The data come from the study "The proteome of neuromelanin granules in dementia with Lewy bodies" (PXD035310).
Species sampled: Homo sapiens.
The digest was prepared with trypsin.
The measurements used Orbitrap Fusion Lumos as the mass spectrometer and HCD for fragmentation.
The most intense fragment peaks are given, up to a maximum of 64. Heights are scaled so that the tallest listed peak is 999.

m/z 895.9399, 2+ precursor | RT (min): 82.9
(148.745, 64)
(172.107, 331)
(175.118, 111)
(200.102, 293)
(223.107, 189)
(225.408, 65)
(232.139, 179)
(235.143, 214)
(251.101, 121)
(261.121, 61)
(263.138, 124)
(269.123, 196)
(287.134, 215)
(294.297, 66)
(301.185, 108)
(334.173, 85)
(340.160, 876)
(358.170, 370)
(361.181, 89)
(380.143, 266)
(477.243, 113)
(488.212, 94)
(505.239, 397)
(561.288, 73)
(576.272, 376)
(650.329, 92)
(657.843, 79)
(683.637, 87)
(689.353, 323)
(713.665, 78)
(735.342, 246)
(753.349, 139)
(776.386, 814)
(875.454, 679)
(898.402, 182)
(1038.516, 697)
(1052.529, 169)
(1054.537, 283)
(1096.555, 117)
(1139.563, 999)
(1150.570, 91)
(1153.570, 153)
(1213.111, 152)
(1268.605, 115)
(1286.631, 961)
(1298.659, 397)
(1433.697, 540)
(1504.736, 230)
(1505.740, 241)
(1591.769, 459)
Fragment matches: y1+ +R at 175.118 | y2+ +G at 232.139 | y3+ +E at 361.181 | y5+ +SQ at 576.272 | y6+ +L at 689.353 | y7+ +S at 776.386 | y8+ +V at 875.454 | y9+ +Y at 1038.516 | y10+ +T at 1139.563 | y11+ +F at 1286.631 | y12+ +F at 1433.697 | y13+ +A at 1504.736 | y14+ +S at 1591.769 | b2+ +(cam)-AA at 200.102 | b3+ +S at 287.134 | b4+ +A at 358.170 | b5+ +F at 505.239 | b7+ +FT at 753.349 | b3-H2O+ at 269.123 | b4-H2O+ at 340.160 | b7-H2O+ at 735.342 | b8-H2O+ at 898.402 | a2+ at 172.107 | a5+ at 477.243 | int(YV-CO) at 235.143 | int(YV) at 263.138 | y13+ M+1 at 1505.740
Candidate: (cam)-AASAFFTYVSLSQEGR [fair]
Neutral mass: 1789.865 Da